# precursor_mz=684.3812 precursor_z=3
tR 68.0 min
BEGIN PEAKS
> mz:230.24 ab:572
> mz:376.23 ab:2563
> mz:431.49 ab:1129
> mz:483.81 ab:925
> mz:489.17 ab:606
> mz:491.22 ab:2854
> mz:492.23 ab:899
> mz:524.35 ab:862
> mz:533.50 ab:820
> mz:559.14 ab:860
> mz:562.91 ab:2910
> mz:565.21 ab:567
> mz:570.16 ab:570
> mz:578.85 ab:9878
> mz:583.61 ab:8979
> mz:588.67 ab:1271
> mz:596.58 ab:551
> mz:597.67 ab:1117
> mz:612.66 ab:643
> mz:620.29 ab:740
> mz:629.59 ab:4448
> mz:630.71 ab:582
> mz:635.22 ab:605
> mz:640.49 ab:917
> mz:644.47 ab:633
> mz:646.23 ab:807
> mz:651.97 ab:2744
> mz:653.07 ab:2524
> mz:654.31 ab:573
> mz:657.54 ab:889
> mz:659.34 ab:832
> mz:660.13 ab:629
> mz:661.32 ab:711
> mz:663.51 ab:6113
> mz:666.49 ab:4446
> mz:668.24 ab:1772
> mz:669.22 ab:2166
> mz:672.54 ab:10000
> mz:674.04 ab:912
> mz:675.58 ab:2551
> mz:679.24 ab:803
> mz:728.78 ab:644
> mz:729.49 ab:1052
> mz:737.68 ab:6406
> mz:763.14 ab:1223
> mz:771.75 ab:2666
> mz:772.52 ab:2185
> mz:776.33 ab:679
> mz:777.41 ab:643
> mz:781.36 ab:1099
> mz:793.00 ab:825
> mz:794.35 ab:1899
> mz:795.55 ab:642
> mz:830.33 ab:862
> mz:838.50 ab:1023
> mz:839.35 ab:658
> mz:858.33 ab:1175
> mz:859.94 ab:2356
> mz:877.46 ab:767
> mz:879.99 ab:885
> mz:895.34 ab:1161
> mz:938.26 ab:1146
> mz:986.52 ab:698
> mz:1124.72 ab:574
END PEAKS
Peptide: [TMT6plex]-VISSIEQK[Acetyl]TDTSDK[TMT6plex] (firm, 99%)
Mods: a TMT 6/10/11-plex tag on the N-terminus, acetylation on K8 and a TMT 6/10/11-plex tag on K14; Molecular formula: C82[13C]8H153N19[15N]2O32; Theoretical neutral mass: 2050.1200 Da; Cleavages seen: 9 of 13; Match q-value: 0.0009; Source protein: 14-3-3 protein theta (YWHAQ, P27348); Protein positions: 61-74; Stretches of unproven order: V1-I5
Assignments: 376.23 = y1 +K[TMT6plex], 491.22 = y2 +D, 679.24 = y4 +TS, 794.35 = y5 +D, 895.34 = y6 +T, 533.50 = y7++ +K[Acetyl], 597.67 = y8++ +Q, 729.49 = b5, 858.33 = b6 +E, 986.52 = b7 +Q, 578.85 = b8++ +K[Acetyl], 629.59 = b9++ +T, 737.68 = b11++ +DT, 781.36 = b12++ +S, 838.50 = b13++ +D, 661.32 = y4-H2O, 776.33 = y5-H2O, 877.46 = y6-H2O, 524.35 = y7-H2O++, 620.29 = b9-H2O++, 492.23 = y2 isotope

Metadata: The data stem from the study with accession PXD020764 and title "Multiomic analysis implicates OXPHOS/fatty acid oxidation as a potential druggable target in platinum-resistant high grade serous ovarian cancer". organism=Homo sapiens. Sample details: material: cells; health: high grade serous ovarian cancer; extract: acetyl-lysine peptide enrichment (acetylome); multiplexed conditions: cell line pairs (platinum-sensitive and resistant), carboplatin 8 h, 24 h or vehicle, plus bridge channel. The digestion used trypsin. Acquisition: CID on Orbitrap Fusion. MS2 resolution: low (0.5 m/z tolerance).